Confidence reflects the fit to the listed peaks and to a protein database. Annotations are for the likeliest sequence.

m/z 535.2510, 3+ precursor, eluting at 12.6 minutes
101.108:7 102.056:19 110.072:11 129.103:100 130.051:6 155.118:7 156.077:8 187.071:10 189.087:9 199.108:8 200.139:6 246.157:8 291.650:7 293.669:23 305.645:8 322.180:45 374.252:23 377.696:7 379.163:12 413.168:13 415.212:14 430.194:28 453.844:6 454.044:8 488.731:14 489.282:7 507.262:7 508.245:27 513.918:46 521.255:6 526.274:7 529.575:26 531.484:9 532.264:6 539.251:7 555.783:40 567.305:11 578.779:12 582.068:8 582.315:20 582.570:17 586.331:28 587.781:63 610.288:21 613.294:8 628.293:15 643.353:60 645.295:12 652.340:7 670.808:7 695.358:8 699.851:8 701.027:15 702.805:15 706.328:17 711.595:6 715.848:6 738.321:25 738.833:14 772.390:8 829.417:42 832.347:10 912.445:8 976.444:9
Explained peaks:
246.157,y2 +AR
374.252,y3 +K
489.282,y4 +D
586.331,y5 +P
293.669,y5++
643.353,y6 +G
322.180,y6++
772.390,y7 +E
829.417,y8 +G
415.212,y8++
976.444,y9 +M[Oxidation]
488.731,y9++
539.251,y10++ +T
587.781,y11++ +P
645.295,y12++ +D
702.805,y13++ +D
738.321,y14++ +A
200.139,b2 +KA
430.194,b4 +DD
628.293,b6 +PT
832.347,b8 +M[Oxidation]G
377.696,y7-H2O++
555.783,y11-CH4SO++
578.779,y11-H2O++
613.294,y12-CH4SO++
670.808,y13-CH4SO++
706.328,y14-CH4SO++
413.168,b4-NH3
610.288,b6-H2O
305.645,b6-H2O++
379.163,b7-H2O++
101.108,a1
513.918,p-CH4SO+++
529.575,p-NH3+++
187.071,internal AD
199.108,internal PT
102.056,immonium E
Likeliest peptide: KADDPTM[Oxidation]GEGPDKAR - 0.99
Chemical formula: C64H106N20O26S; Precursor error: +0.2 ppm; Backbone bonds with an ion: 13 of 14; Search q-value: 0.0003; From protein: Syntaxin-binding protein 1 (STXBP1, P61764); Position in protein: 213-227

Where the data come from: This sample is of Homo sapiens origin. Sample details: material: prefrontal cortex, sarkosyl-insoluble filament extract; clinical group: FTLD-TDP type C; extract: sarkosyl-insoluble, chymotrypsin digest; fraction: 1. The protein sample was treated with chymotrypsin for digestion. Mass spectrometer: Q Exactive Plus. Fragmentation method: HCD.